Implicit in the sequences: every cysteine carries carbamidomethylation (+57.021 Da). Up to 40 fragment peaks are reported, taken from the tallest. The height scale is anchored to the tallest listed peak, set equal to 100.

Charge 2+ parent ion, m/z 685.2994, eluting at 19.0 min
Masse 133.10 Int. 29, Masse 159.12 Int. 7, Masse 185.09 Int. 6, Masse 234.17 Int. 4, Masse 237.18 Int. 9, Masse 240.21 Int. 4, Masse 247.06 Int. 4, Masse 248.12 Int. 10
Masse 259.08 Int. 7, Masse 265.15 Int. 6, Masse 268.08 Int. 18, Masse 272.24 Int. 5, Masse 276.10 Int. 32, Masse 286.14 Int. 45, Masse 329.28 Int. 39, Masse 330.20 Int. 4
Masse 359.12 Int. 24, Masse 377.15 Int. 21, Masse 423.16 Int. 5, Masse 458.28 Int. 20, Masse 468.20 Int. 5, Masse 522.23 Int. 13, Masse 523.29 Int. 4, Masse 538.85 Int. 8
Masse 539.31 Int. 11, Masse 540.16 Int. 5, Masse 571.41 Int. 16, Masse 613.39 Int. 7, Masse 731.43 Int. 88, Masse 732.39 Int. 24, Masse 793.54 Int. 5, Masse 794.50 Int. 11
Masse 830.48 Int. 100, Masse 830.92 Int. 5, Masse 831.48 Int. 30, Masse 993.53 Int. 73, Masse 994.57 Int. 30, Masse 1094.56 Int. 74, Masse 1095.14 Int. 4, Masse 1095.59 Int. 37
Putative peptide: DCTYVCIEGPR, confident, 99%
Calculated mass: 1368.5802 Da | Mass error: +2.9 ppm | Intensity explained: 74% | Cleavages seen: 8 of 10 | Protein match: S-methyl-5'-thioadenosine phosphorylase (mtnP, A9A3N5) | Residues: 156-166 | Taxon: Nitrosopumilus maritimus | Neutral mass: 1368.584 Da
Peak assignments:
Masse 133.10 Int. 29 <unassigned>, Masse 159.12 Int. 7 <unassigned>, Masse 185.09 Int. 6 <unassigned>, Masse 234.17 Int. 4 <unassigned>, Masse 237.18 Int. 9 <unassigned>, Masse 240.21 Int. 4 <unassigned>, Masse 247.06 Int. 4 <unassigned>, Masse 248.12 Int. 10 <a2>
Masse 259.08 Int. 7 <b2-NH3>, Masse 265.15 Int. 6 <unassigned>, Masse 268.08 Int. 18 <unassigned>, Masse 272.24 Int. 5 <y2>, Masse 276.10 Int. 32 <b2>, Masse 286.14 Int. 45 <y5^2>, Masse 329.28 Int. 39 <y3>, Masse 330.20 Int. 4 <unassigned>
Masse 359.12 Int. 24 <b3-H2O>, Masse 377.15 Int. 21 <b3>, Masse 423.16 Int. 5 <unassigned>, Masse 458.28 Int. 20 <y4>, Masse 468.20 Int. 5 <unassigned>, Masse 522.23 Int. 13 <b4-H2O>, Masse 523.29 Int. 4 <b4-H2O 13C>, Masse 538.85 Int. 8 <y9-H2O^2>
Masse 539.31 Int. 11 <unassigned>, Masse 540.16 Int. 5 <unassigned>, Masse 571.41 Int. 16 <y5>, Masse 613.39 Int. 7 <unassigned>, Masse 731.43 Int. 88 <y6>, Masse 732.39 Int. 24 <y6 13C>, Masse 793.54 Int. 5 <unassigned>, Masse 794.50 Int. 11 <unassigned>
Masse 830.48 Int. 100 <y7>, Masse 830.92 Int. 5 <unassigned>, Masse 831.48 Int. 30 <unassigned>, Masse 993.53 Int. 73 <y8>, Masse 994.57 Int. 30 <y8 13C>, Masse 1094.56 Int. 74 <y9>, Masse 1095.14 Int. 4 <unassigned>, Masse 1095.59 Int. 37 <unassigned>

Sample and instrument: Sample organism: Nitrosopumilus maritimus SCM1. Experimental condition: strain: SCM1; material: whole cells; medium: trace metal clean medium with 1 mM ammonia. Cleaved with trypsin. Acquired on Orbitrap Fusion. Fragment tolerance: 0.5 m/z.